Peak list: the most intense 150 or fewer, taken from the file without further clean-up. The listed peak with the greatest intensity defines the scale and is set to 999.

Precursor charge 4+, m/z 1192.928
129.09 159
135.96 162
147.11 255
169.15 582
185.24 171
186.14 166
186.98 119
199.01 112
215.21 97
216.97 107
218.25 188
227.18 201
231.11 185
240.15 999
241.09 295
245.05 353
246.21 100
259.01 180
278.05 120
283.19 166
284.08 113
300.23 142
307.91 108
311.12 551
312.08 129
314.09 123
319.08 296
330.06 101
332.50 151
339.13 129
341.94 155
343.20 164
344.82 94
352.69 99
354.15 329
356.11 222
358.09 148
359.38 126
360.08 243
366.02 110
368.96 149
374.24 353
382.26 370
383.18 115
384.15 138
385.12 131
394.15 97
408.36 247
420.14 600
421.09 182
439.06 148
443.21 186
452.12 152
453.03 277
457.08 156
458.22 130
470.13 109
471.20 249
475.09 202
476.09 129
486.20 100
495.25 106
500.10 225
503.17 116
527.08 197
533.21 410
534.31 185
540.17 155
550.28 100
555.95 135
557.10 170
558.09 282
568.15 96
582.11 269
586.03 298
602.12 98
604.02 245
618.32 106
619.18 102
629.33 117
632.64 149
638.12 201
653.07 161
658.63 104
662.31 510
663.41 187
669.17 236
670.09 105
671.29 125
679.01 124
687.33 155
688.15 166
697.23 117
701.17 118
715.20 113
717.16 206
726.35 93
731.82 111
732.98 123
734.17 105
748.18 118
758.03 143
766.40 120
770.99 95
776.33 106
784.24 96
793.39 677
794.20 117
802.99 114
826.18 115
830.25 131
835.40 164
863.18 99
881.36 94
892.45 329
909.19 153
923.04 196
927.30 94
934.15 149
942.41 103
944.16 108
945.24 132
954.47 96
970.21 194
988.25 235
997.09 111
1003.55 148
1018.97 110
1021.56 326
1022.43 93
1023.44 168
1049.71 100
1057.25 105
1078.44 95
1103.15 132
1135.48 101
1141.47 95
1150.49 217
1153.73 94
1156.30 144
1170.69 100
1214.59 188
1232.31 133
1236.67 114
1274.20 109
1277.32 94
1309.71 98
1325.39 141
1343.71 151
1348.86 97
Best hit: unidentified
Neutral mass: 4767.683 Da

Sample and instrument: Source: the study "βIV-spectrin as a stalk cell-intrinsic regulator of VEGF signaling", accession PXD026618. Material from Mus musculus was analysed. Conditions of this sample: material: endothelial cells; extract: phosphopeptide enrichment, TiO2. The spectra were recorded on Orbitrap Fusion Lumos. MS2 resolution: low (0.5 m/z tolerance).